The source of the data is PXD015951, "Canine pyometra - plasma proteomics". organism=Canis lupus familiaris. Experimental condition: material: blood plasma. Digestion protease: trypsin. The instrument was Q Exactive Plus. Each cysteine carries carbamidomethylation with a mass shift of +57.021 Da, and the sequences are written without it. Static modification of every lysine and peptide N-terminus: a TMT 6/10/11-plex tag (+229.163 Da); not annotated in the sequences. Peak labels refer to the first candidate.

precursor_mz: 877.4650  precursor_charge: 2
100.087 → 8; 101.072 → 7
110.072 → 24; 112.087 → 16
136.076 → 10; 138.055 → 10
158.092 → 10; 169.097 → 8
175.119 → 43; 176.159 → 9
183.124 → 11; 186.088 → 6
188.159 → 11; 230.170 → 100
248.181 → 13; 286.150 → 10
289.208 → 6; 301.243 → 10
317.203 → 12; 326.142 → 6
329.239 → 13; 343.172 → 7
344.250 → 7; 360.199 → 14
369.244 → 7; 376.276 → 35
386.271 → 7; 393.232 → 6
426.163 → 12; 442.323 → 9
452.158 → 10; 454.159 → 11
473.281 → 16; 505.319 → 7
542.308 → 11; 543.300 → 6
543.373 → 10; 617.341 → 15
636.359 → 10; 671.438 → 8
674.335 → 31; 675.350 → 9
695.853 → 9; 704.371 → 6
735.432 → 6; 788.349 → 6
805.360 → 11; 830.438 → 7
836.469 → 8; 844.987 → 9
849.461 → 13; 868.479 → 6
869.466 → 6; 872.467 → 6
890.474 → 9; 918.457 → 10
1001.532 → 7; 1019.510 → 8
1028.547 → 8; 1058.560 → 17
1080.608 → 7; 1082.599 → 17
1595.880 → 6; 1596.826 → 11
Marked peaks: y1 376.276 | y2 505.319 | y3 636.359 | y4 735.432 | y5 836.469 | y7 1080.608 | b1 317.203 | b4 674.335 | b5 805.360 | b6 918.457 | b7 1019.510 | b5-NH3 788.349 | a1 289.208 | imm(Q) 101.072 | tag ion 230.170
Proposed peptide: SNQDMLTVMEK
Match confidence: very high
Theoretical neutral mass: 1752.9156 Da | Matched intensity: 34% | Cleavages seen: 8 of 10 | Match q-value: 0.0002 | Protein match: Serpin family G member 1 (SERPING1, A0A8P0NZC4) | Measured neutral mass: 1752.915 Da